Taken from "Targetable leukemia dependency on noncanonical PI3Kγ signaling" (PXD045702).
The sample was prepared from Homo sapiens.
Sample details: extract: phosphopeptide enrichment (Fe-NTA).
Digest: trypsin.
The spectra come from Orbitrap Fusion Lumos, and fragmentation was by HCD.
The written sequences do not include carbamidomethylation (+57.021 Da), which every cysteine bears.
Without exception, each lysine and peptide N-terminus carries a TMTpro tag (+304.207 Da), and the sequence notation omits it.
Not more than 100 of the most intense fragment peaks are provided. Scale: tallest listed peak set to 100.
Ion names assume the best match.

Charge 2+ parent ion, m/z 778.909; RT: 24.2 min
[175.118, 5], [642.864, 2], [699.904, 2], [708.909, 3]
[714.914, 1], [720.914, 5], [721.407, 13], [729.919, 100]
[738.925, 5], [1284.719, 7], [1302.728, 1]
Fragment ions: 175.12 is y1; 642.86 is b9-98^2; 729.92 is precursor-98^2; 1284.72 is b9-98
Proposed sequence: S(ph)RIEQGIVDR
Estimated probability: 60%
Measured neutral mass: 1555.803 Da